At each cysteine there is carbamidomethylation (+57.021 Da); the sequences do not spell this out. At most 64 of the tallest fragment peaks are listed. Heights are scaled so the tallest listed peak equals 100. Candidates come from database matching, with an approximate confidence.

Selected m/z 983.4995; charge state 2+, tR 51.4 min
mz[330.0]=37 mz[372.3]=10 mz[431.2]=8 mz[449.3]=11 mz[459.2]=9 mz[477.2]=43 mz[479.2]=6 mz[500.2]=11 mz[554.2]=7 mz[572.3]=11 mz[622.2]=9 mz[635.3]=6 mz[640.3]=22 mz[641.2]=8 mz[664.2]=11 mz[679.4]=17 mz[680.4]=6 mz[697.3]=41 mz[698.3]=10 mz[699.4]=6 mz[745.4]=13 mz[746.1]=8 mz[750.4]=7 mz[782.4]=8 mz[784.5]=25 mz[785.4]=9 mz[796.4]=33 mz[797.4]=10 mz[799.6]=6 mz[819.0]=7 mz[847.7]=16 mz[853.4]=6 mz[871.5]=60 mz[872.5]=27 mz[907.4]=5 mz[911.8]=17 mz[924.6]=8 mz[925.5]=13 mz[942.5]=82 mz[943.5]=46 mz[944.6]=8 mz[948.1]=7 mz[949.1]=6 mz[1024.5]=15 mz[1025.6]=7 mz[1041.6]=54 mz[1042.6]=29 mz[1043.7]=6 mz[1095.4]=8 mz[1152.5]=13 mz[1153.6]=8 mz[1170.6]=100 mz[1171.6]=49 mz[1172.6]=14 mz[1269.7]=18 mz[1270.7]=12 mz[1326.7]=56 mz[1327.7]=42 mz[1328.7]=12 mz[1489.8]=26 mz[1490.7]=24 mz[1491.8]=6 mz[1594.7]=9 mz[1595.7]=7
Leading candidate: (+42.01)-TEGFYGVEVASGQQVKPK (0.99)
Theoretical neutral mass: 1964.9844 Da | Matched intensity: 85% | Cleavages seen: 11 of 17 | From protein: Putative nucleolar RNA-binding protein (C4B63_78g20, A0A2V2UYC6) | Location: 2-19 | Measured neutral mass: 1964.984 Da
Annotation:
mz[330.0]=37[b3] mz[372.3]=10[y3] mz[431.2]=8[none] mz[449.3]=11[a4] mz[459.2]=9[b4-H2O] mz[477.2]=43[b4] mz[479.2]=6[none] mz[500.2]=11[none] mz[554.2]=7[none] mz[572.3]=11[none] mz[622.2]=9[b5-H2O] mz[635.3]=6[y12^2] mz[640.3]=22[b5] mz[641.2]=8[b5+i] mz[664.2]=11[y13^2] mz[679.4]=17[b6-H2O] mz[680.4]=6[b6-H2O+i] mz[697.3]=41[b6] mz[698.3]=10[b6+i] mz[699.4]=6[none] mz[745.4]=13[y14^2] mz[746.1]=8[none] mz[750.4]=7[none] mz[782.4]=8[none] mz[784.5]=25[y7] mz[785.4]=9[y7+i] mz[796.4]=33[b7] mz[797.4]=10[b7+i] mz[799.6]=6[none] mz[819.0]=7[y15^2] mz[847.7]=16[y16^2] mz[853.4]=6[none] mz[871.5]=60[y8] mz[872.5]=27[y8+i] mz[907.4]=5[b8-H2O] mz[911.8]=17[none] mz[924.6]=8[y9-H2O] mz[925.5]=13[y9-NH3 or b8] mz[942.5]=82[y9] mz[943.5]=46[y9+i] mz[944.6]=8[none] mz[948.1]=7[none] mz[949.1]=6[none] mz[1024.5]=15[b9] mz[1025.6]=7[b9+i] mz[1041.6]=54[y10] mz[1042.6]=29[y10+i] mz[1043.7]=6[none] mz[1095.4]=8[b10] mz[1152.5]=13[none] mz[1153.6]=8[none] mz[1170.6]=100[y11] mz[1171.6]=49[y11+i] mz[1172.6]=14[none] mz[1269.7]=18[y12] mz[1270.7]=12[y12+i] mz[1326.7]=56[y13] mz[1327.7]=42[y13+i] mz[1328.7]=12[none] mz[1489.8]=26[y14] mz[1490.7]=24[y14+i] mz[1491.8]=6[none] mz[1594.7]=9[b15] mz[1595.7]=7[b15+i]

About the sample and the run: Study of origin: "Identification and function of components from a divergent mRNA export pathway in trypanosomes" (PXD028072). Taxon: Trypanosoma cruzi Dm28c. The sample: strain: Dm28c; treatment: pull-down bait TcSub2. The protease here was trypsin. The spectra were recorded on LTQ Orbitrap XL ETD. MS2 resolution: low (0.5 m/z tolerance).